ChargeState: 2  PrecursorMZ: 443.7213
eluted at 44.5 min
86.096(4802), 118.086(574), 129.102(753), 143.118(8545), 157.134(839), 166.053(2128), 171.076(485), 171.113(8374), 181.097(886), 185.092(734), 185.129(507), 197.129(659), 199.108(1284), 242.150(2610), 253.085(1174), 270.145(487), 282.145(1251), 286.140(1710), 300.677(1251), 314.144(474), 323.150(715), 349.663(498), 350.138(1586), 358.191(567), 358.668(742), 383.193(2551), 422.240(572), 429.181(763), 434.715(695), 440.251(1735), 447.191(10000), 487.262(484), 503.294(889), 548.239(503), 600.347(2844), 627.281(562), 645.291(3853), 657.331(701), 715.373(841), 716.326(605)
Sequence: GLAPTPPSM[Oxidation]
Estimated confidence: confident
Elemental formula: C38H63N9O13S; Calculated mass: 885.4266 Da; Precursor mass error: +1.6 ppm; Share of listed intensity explained: 82%; Cleavages seen: 7 of 8; Precursor neutral mass: 885.428 Da
Annotated peaks:
imm. L/I: 86.096
a2: 143.118
internal-LA-CO: 157.134
y1: 166.053
b2: 171.113
internal-PT-H2O: 181.097
internal-PS: 185.092
internal-LA: 185.129
internal-PT: 199.108
b3: 242.150
y2: 253.085
internal-APT: 270.145
internal-PPS: 282.145
y3-CH4SO: 286.140
y3: 350.138
y4-CH4SO: 383.193
b5-H2O: 422.240
y4-H2O: 429.181
precursor-H2O++: 434.715
b5: 440.251
y4: 447.191
y5: 548.239
y6-H2O: 627.281
y6: 645.291
y7: 716.326

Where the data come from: The sample originates from Homo sapiens. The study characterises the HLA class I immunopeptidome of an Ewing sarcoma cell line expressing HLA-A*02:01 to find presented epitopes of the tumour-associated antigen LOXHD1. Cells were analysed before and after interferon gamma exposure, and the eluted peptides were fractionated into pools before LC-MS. Recorded for this sample: run type: fraction series; strain: SK-N-MC expressing HLA-A*02:01; material: cells; health: Ewing sarcoma; treatment: interferon gamma; dose: 100 IU/mL; time: 24 h; extract: HLA class I peptides (bb7.2 immunoprecipitation); fraction: 5. Data were acquired on peptides that had not been treated with a protease. How were the spectra acquired? On Orbitrap Fusion, using HCD.